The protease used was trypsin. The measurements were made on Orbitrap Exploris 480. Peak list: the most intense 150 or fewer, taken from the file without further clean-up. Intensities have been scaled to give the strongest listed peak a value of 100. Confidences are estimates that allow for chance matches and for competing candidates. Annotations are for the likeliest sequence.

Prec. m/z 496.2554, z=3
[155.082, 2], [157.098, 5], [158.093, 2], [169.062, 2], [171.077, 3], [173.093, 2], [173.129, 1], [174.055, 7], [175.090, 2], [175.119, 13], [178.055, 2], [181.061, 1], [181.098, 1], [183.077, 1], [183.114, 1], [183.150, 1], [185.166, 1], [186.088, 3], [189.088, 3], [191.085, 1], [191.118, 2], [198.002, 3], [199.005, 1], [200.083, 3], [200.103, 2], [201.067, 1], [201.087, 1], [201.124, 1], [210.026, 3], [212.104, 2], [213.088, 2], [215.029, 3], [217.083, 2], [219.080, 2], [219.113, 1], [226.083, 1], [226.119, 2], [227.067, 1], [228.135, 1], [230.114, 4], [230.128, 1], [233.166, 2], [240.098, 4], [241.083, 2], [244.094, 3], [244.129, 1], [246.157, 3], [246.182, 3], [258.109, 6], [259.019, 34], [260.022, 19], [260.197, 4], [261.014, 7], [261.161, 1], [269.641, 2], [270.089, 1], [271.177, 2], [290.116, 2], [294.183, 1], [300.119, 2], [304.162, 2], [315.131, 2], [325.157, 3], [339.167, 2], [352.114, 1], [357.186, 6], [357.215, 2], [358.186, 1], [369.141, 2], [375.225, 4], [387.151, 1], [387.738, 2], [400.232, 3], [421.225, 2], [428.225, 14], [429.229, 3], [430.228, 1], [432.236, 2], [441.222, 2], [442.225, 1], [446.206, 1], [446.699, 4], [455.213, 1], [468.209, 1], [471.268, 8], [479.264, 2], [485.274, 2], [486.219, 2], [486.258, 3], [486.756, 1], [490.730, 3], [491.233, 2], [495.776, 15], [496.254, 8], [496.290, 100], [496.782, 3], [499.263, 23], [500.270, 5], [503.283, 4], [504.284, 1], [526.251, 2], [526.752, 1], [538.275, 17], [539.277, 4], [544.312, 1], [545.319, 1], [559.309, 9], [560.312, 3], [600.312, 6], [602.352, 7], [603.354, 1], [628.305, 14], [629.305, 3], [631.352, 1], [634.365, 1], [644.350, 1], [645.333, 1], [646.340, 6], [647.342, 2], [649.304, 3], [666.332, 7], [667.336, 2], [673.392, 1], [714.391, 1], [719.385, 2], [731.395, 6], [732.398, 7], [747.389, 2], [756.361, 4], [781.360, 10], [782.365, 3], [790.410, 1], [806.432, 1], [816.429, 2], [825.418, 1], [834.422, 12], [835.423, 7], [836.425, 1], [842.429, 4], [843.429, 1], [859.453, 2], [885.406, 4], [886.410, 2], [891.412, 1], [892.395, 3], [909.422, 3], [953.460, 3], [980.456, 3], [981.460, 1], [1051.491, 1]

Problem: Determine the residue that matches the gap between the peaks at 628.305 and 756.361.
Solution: A gap of 128.056 fits glutamine (Q), residue mass 128.059.

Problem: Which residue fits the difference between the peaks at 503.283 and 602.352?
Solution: It works out to 99.069, which fits valine (V) (residue mass 99.068).

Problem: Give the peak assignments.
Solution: y2 +VK at 246.182, y3 +E at 375.225, y4 +Q at 503.283, y5 +V at 602.352, y6 +E at 731.395, y7 +Q at 859.453, b3 +RAE at 357.186, b4 +A at 428.225, b5 +A at 499.263, b6 +E at 628.305, b7 +Q at 756.361, b8 +E at 885.406, y3-H2O at 357.215, y4-H2O at 485.274, y4-NH3 at 486.258, y7-NH3 at 842.429, y7-H2O++ at 421.225, a4 at 400.232, a5 at 471.268, a6 at 600.312, parent+++ at 496.254, internal-EQE-H2O at 369.141, internal-EQE at 387.151, internal-EQEV at 486.219, b3 13C at 358.186, b4 13C at 429.229, b5 13C at 500.270, y4 13C at 504.284, y5 13C at 603.354, b6 13C at 629.305, y7-NH3 13C at 843.429, b8 13C at 886.410

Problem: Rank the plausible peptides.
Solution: RAEAAEQEVQEVK
ID confidence: 0.99
Runners-up: none close

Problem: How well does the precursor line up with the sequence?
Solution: Compared with the calculated m/z (496.2547), the error amounts to +1.4 ppm.

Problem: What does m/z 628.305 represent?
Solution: m/z 628.305 represents b6, namely the first 6 residues (RAEAAE), charge 1+.

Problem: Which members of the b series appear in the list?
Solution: b3, b4, b5, b6, b7 and b8.